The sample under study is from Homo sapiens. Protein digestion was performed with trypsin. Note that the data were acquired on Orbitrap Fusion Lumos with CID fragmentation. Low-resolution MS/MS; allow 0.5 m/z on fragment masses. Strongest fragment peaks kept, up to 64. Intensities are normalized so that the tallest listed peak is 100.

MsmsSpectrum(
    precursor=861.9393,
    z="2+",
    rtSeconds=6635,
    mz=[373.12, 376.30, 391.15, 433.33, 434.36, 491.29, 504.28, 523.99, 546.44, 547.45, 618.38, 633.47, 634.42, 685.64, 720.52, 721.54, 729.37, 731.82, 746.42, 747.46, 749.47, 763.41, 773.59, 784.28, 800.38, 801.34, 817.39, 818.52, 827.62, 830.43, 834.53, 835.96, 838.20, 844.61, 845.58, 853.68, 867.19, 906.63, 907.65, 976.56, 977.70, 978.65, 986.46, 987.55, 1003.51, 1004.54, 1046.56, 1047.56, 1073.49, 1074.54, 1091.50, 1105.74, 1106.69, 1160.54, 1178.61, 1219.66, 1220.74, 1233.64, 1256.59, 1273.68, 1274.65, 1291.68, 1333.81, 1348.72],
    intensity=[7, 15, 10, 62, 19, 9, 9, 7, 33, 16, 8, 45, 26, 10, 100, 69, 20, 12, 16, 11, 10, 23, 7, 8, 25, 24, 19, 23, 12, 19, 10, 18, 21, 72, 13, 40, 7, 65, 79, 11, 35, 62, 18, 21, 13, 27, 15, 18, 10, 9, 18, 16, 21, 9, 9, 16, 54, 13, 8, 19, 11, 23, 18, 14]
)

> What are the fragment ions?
{"y1": 376.30, "y2": 433.33, "y3": 546.44, "y4": 633.47, "y5": 720.52, "y6": 906.63, "y7": 977.70, "y8": 1105.74, "y9": 1219.66, "b3": 391.15, "b4": 504.28, "b5": 618.38, "b6": 746.42, "b7": 817.39, "b8": 1003.51, "b3-18": 373.12, "b6-17": 729.37, "b7-17": 800.38, "b8-17": 986.46, "b9-17": 1073.49, "b10-17": 1160.54, "b11-17": 1273.68, "y2 iso1": 434.36, "b9-17 iso1": 1074.54, "b11-17 iso1": 1274.65}

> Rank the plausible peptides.
C(cam)TELNQAWSSLGK(tmt), firm

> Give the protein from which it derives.
Spectrin alpha chain, non-erythrocytic 1 (SPTAN1, Q13813), residues 1314 to 1326.

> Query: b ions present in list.
b3, b4, b5, b6, b7 and b8.

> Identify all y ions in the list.
y1, y2, y3, y4, y5, y6, y7, y8 and y9.